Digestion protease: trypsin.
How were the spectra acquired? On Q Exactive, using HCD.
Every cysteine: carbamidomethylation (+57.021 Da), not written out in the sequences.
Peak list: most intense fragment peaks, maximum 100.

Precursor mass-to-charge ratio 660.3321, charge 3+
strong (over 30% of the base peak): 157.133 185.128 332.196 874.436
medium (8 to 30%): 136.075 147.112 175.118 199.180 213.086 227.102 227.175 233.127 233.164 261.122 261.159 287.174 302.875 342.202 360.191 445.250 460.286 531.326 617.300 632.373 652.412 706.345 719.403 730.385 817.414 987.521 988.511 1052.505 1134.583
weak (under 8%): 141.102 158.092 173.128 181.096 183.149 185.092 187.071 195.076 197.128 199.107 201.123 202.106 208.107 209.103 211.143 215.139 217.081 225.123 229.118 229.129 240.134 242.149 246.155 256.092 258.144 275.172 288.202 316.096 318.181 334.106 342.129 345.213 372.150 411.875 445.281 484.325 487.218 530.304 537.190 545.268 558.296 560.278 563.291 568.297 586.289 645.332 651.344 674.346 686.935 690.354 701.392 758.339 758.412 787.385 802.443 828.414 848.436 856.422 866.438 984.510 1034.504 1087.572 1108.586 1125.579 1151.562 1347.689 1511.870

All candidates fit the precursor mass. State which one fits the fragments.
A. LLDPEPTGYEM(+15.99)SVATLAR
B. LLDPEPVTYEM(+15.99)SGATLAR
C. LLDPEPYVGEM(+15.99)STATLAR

C. The b and y ions that match come to 8 for A, 8 for B and 15 for C.

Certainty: 99%
Peaks accounted for:
175.118	y1 +R
246.155	y2 +A
460.286	y4 +TL
531.326	y5 +A
632.373	y6 +T
719.403	y7 +S
866.438	y8 +M(+15.99)
1052.505	y10 +GE
1151.562	y11 +V
706.345	y13++ +PY
227.175	b2 +LL
342.202	b3 +D
568.297	b5 +PE
828.414	b7 +PY
984.510	b9 +VG
158.092	y1-NH3
229.129	y2-NH3
701.392	y7-H2O
802.443	y8-CH4SO
848.436	y8-H2O
988.511	y10-CH4SO
1087.572	y11-CH4SO
1347.689	y13-CH4SO
674.346	y13-CH4SO++
199.180	a2
316.096	GEM(+15.99)-H2O internal
334.106	GEM(+15.99) internal
342.129	DPE internal
360.191	PYV internal
487.218	PEPY internal
586.289	PEPYV internal
136.075	imm Y